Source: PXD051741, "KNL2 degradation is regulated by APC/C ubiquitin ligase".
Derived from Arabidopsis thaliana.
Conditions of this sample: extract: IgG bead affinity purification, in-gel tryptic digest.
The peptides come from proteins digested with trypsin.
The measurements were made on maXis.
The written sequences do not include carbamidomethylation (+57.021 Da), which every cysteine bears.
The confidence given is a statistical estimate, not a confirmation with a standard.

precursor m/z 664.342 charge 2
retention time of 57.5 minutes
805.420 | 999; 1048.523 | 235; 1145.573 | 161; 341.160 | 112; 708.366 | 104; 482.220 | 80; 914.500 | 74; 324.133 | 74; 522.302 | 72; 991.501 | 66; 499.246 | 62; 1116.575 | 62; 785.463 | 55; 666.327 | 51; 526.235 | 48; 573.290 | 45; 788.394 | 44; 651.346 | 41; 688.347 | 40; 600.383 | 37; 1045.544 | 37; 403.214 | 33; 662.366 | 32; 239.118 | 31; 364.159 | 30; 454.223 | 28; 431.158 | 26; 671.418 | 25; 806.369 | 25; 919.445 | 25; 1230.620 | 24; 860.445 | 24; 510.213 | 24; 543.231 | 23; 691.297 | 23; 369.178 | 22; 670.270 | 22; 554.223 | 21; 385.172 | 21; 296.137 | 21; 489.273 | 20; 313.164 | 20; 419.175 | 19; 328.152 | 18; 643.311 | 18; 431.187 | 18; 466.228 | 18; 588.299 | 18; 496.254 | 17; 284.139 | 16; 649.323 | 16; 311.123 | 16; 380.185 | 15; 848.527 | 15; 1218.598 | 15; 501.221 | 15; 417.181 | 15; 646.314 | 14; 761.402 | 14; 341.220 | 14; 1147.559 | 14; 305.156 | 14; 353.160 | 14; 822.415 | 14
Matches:
- PNAMENAGAALIR - strong
Molecular formula: C55H94N18O18S | Cleavages seen: 7 of 12 | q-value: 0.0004 | Measured neutral mass: 1326.669 Da | Peptide ends: one end was not made by the enzyme
Peak assignments: 543.231 [b(5)]; 600.383 [y(6)]; 671.418 [y(7)]; 785.463 [y(8)]; 914.500 [y(9)]; 1045.544 [y(10)]; 1116.575 [y(11)]; 1230.620 [y(12)]